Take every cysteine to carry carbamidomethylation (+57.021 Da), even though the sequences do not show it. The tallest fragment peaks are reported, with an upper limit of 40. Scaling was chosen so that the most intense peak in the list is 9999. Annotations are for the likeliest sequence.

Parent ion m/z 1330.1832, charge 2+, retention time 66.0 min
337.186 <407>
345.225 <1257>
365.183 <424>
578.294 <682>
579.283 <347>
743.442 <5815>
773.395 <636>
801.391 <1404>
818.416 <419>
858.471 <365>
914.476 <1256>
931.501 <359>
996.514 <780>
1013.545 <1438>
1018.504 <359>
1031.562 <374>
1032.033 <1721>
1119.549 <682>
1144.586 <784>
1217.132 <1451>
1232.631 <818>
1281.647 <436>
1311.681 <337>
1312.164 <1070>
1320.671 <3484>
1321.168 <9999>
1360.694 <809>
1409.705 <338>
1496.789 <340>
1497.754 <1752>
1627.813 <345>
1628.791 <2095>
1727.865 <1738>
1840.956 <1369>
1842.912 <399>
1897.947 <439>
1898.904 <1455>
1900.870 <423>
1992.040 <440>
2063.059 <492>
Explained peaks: 345.225 is y3, 743.442 is y7, 1496.789 is y13, 365.183 is b4-NH3, 578.294 is b6-H2O, 579.283 is b6-NH3, 1898.904 is b17-H2O, 1321.168 is p-H2O²⁺
Peptide call: QPGVVDAHLVM[+15.9949]HQLTCNGVLEGIR (0.60)
Precursor neutral mass: 2658.352 Da

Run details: The biological source of the sample is Drosophila melanogaster. Experimental condition: material: flight muscle. Digestion: trypsin. Data were collected with HCD fragmentation on Q Exactive HF.